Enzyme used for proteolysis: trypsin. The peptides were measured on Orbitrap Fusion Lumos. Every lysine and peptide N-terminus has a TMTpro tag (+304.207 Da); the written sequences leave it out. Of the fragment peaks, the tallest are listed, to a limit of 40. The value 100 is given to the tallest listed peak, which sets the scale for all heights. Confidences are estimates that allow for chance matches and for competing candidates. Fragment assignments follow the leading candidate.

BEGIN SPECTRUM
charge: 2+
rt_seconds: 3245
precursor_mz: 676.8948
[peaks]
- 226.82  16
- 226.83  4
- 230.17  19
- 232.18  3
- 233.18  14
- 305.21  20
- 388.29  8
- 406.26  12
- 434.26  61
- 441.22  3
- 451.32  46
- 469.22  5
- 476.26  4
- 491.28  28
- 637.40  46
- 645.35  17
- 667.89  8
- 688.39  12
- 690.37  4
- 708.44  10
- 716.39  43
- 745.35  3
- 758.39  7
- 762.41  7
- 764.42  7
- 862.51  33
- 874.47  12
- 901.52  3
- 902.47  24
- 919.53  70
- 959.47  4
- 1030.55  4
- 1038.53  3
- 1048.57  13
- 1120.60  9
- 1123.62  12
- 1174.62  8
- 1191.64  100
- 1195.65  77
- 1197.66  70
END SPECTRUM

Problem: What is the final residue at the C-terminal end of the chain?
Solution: Lysine (K)

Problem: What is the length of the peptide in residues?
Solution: Peptide length = 7 residues.

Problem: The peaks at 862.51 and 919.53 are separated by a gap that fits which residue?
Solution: The observed gap, 57.02, agrees with the residue mass of glycine (G), 57.02.

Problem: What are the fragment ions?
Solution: {"y1": 451.32, "y2": 637.40, "y3": 708.44, "y5": 862.51, "y6": 919.53, "b1": 434.26, "b2": 491.28, "b4": 645.35, "b5": 716.39, "b6": 902.47, "a1": 406.26, "a5": 688.39, "a6": 874.47, "precursor-H2O^2+": 667.89, "intact tag": 305.21}

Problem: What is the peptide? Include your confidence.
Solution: EGPGAWK
Est. probability: 0.99
Other contenders: n/a

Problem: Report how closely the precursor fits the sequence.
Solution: The m/z calculates to 676.8945, so the error is +0.4 ppm.

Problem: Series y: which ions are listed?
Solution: y1, y2, y3, y5 and y6.

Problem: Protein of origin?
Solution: Tail-specific protease (prc, Q6MP94), residues 560 to 566.